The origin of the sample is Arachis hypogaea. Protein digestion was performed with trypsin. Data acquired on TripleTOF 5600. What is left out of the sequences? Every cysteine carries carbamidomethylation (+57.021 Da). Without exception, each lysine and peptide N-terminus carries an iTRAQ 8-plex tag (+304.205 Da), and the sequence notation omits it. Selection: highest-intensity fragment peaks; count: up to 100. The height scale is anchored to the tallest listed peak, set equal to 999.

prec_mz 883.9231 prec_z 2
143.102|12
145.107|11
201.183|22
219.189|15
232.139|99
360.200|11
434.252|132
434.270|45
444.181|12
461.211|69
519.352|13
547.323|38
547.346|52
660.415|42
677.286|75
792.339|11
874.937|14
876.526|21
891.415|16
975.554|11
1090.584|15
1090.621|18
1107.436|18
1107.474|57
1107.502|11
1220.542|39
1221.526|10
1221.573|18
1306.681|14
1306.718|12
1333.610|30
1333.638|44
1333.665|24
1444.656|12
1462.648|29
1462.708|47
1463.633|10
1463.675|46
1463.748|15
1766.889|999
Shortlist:
1. EIISEVDTDNDGR	99%
PTMs: only the fixed ones
Chemical formula: C65[13C]7H119N20[15N]O30
Theoretical neutral mass: 1765.8637 Da
Mass error: -18.1 ppm
Explained intensity: 29%
Backbone bonds with an ion: 7 of 12
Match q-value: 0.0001
Labelled peaks: 434.252 = b(1)+, 232.139 = y(2)+, 677.286 = y(6)+, 461.211 = y(4)+, 547.346 = b(2)+, 660.415 = b(3)+, 1220.542 = y(11)+, 1333.610 = y(12)+, 1107.436 = y(10)+, 1090.584 = b(7)+, 874.937 = prec-H2O++, 1306.681 = b(9)+, 519.352 = a(2)+, 444.181 = y(4)-NH3+, 975.554 = b(6)+